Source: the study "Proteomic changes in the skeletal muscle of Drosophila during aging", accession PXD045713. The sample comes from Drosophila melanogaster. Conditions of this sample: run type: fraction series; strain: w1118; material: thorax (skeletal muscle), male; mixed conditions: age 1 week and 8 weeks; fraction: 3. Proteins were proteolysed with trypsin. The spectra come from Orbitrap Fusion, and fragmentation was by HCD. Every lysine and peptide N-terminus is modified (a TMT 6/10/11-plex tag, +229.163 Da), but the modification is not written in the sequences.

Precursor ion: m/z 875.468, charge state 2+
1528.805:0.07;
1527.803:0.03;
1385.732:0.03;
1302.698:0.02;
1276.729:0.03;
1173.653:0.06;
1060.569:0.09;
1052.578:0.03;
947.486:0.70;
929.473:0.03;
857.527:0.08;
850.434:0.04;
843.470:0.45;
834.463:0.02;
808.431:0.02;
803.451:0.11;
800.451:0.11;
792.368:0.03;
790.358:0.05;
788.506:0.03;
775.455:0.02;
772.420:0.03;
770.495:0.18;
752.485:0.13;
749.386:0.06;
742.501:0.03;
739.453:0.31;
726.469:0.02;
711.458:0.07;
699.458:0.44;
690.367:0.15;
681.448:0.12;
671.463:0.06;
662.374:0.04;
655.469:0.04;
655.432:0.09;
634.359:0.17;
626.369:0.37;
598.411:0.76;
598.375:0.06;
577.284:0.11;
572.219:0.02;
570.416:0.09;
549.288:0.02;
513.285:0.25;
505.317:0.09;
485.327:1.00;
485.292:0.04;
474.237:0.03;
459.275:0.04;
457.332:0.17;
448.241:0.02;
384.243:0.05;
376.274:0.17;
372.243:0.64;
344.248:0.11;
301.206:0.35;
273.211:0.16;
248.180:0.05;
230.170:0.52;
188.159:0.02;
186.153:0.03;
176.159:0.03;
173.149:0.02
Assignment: AM[+15.9949]ELIPTDEEK
Confidence: very strong
Runners-up: none
Modified residues: oxidation on M2
Formula: C70[13C]8H130N14[15N]2O26S
Intensity explained: 48%
Observed mass: 1748.921 Da
Annotated peaks: 230.170: whole tag, 273.211: a1, 301.206: b1, 376.274: y1, 384.243: b2-CH4SO, 448.241: b2, 505.317: y2, 513.285: b3-CH4SO, 549.288: a3, 572.219: int. PTDEE, 577.284: b3, 626.369: b4-CH4SO, 634.359: y3, 662.374: a4, 690.367: b4, 739.453: b5-CH4SO, 749.386: y4, 775.455: a5, 803.451: b5, 843.470: parent-CH4SO²⁺, 850.434: y5, 929.473: y6-H2O, 947.486: y6, 1052.578: b8-CH4SO, 1060.569: y7, 1173.653: y8, 1302.698: y9, 1385.732: y10-CH4SO